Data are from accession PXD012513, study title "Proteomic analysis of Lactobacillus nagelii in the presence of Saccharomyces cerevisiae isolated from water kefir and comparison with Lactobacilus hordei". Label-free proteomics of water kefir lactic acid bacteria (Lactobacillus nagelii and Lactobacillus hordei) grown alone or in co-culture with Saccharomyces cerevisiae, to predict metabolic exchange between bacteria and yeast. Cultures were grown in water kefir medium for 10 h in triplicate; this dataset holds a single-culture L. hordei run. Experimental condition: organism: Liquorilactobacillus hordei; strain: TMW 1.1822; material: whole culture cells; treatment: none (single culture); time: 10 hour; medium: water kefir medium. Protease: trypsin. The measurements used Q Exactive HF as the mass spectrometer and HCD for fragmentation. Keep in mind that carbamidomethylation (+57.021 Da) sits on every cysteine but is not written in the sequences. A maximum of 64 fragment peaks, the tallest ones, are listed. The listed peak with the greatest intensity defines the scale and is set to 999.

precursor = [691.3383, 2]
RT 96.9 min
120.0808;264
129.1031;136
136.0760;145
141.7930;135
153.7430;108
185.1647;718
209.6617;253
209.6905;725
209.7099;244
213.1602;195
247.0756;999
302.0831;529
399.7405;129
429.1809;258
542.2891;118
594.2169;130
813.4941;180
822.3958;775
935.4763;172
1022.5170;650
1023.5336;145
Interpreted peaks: 822.3958 is y7+, 935.4763 is y8+ +L, 1022.5170 is y9+ +S, 247.0756 is b2+ +MD, 129.1031 is y1-H2O+, 429.1809 is b4-H2O+, 120.0808 is imm(F)
Sequence: MDISLGDELFNK, 90%
Calculated mass: 1380.6595 Da
Cleavages seen: 4 of 11
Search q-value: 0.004
Protein: ASCH protein (BSQ49_04185, A0A3Q8CYC8)
Species: Liquorilactobacillus hordei
Residues the ladder does not order: M1-D2, G6-K12